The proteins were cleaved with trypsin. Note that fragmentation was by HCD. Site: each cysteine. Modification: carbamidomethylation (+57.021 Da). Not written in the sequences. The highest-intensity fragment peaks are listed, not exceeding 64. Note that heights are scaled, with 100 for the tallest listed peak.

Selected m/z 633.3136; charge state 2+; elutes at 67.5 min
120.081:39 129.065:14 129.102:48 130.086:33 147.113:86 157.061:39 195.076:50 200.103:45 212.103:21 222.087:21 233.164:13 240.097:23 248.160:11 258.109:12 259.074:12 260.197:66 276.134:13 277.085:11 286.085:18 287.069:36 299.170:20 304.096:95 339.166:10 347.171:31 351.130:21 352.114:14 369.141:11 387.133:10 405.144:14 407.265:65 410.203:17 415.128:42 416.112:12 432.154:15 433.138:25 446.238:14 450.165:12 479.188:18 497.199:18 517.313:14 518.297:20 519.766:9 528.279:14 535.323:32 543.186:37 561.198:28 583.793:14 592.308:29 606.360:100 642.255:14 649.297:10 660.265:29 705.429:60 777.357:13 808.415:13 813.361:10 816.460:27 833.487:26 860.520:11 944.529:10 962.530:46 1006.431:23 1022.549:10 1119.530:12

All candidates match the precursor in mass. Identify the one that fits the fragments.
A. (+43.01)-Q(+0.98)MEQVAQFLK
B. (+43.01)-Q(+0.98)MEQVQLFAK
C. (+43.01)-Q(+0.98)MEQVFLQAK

A, that is, (+43.01)-Q(+0.98)MEQVAQFLK. Matched fragment ions of the b and y series: 13 for A, 10 for B and 10 for C.

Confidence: almost certain
Peak labels:
y1: 147.113
y2: 260.197
y3: 407.265
y4: 535.323
y5: 606.360
y6: 705.429
y7: 833.487
y8: 962.530
b2: 304.096
b3: 433.138
b4: 561.198
b5: 660.265
b8: 1006.431
y1-H2O: 129.102
y1-NH3: 130.086
y4-H2O: 517.313
y4-NH3: 518.297
y7-NH3: 816.460
b2-H2O: 286.085
b2-NH3: 287.069
b3-H2O: 415.128
b3-NH3: 416.112
b4-H2O: 543.186
b5-H2O: 642.255
a3: 405.144
int AQ: 200.103
int EQ-H2O: 240.097
int EQ: 258.109
int QF: 276.134
int QVA: 299.170
int AQF: 347.171
int VAQF: 446.238
Imm-F: 120.081